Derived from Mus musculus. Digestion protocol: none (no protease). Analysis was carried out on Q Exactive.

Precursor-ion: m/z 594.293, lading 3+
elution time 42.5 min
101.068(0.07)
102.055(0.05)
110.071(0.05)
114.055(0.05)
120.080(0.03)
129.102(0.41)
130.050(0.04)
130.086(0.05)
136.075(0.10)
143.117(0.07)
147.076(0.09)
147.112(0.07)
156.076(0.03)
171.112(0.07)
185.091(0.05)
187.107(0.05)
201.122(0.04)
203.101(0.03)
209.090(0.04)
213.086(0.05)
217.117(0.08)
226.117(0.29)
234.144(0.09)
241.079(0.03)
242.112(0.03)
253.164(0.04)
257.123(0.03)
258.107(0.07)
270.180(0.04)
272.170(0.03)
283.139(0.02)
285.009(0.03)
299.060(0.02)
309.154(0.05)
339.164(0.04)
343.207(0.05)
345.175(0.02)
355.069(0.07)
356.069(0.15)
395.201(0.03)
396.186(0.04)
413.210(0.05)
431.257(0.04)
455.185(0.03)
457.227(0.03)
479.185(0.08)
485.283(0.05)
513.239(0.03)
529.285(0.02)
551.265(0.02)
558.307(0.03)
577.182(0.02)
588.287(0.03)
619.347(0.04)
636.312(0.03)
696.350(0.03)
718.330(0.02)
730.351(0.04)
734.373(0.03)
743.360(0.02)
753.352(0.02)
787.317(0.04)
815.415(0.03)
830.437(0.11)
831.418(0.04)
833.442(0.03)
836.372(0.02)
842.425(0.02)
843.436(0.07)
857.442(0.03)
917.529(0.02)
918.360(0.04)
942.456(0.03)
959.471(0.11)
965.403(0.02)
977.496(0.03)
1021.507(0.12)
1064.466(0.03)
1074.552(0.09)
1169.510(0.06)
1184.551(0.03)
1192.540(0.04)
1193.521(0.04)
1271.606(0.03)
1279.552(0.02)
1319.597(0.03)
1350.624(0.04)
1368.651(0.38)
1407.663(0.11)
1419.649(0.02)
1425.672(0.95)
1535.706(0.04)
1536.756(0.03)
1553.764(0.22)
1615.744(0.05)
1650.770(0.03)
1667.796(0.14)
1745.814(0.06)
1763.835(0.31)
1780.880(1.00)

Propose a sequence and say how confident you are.
#1 [Acetyl]-ANKGPSYGMSREVQSK [0.99]

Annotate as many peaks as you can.
102.055 (immonium E), 114.055 (b1), 129.102 (y1-H2O), 130.086 (y1-NH3), 136.075 (immonium Y), 147.112 (y1), 217.117 (y2-NH3), 234.144 (y2), 242.112 (GPS internal), 339.164 (b3-NH3), 345.175 (y3-NH3), 395.201 (b4-H2O), 396.186 (b4-NH3), 413.210 (b4), 588.287 (precursor-H2O³⁺), 636.312 (y11²⁺), 833.442 (y7), 1021.507 (y9), 1184.551 (y10), 1271.606 (y11), 1350.624 (y12-H2O), 1368.651 (y12), 1407.663 (y13-H2O), 1419.649 (b13), 1425.672 (y13), 1536.756 (y14-NH3), 1553.764 (y14), 1650.770 (y15-NH3), 1667.796 (y15)

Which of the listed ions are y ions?
y1, y2, y7, y9, y10, y11, y12, y13, y14 and y15.

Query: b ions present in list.
b1, b4 and b13.